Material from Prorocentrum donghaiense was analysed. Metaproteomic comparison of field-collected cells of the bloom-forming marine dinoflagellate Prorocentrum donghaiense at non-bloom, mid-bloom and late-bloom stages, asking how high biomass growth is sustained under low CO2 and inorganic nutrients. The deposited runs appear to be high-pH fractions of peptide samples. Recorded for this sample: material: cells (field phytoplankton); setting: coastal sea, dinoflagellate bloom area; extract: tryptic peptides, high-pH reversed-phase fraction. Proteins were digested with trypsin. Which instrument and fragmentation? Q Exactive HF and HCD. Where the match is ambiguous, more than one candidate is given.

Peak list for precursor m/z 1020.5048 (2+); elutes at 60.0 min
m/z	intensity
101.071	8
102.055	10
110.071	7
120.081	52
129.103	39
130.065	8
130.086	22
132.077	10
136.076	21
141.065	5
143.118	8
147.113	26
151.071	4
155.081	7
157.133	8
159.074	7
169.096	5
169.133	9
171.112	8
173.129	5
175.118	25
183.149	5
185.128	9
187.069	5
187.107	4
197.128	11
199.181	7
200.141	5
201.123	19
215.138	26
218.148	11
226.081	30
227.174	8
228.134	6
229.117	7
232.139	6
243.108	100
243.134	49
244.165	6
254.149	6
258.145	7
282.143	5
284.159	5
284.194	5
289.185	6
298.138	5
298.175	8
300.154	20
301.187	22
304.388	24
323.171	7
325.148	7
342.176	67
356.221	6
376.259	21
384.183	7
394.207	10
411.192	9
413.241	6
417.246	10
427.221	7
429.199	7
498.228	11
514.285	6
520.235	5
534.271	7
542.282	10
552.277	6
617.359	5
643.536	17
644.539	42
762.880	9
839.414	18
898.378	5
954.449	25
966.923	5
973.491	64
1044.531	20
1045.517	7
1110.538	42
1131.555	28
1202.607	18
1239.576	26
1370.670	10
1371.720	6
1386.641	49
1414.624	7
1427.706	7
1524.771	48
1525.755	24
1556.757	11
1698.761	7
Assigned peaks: immonium Q at 101.07; y1-H2O at 129.10; y1-NH3 at 130.09; y1 at 147.11; y2-H2O at 200.14; y2-NH3 at 201.12; y2 at 218.15; b2-NH3 at 226.08; b2 at 243.11; int SIG at 258.15; y3 at 289.19; int PGPA at 323.17; b3-NH3 at 325.15; b3 at 342.18; int PGPAA at 394.21; b4-H2O at 411.19; y5 at 417.25; b5-H2O at 498.23; y7 at 617.36; y18 2+ at 762.88; y11 at 973.49; y12 at 1044.53; y13 at 1131.56; y14 at 1202.61; y16 at 1370.67; y17 at 1427.71; y18 at 1524.77
Suggested sequence: NQVSSPGPAASAPSGDSIGAAAK
Est. probability: 99%
Mods: none
Formula: C84H138N26O33
Error: +1.5 ppm
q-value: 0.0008
Precursor neutral mass: 2038.995 Da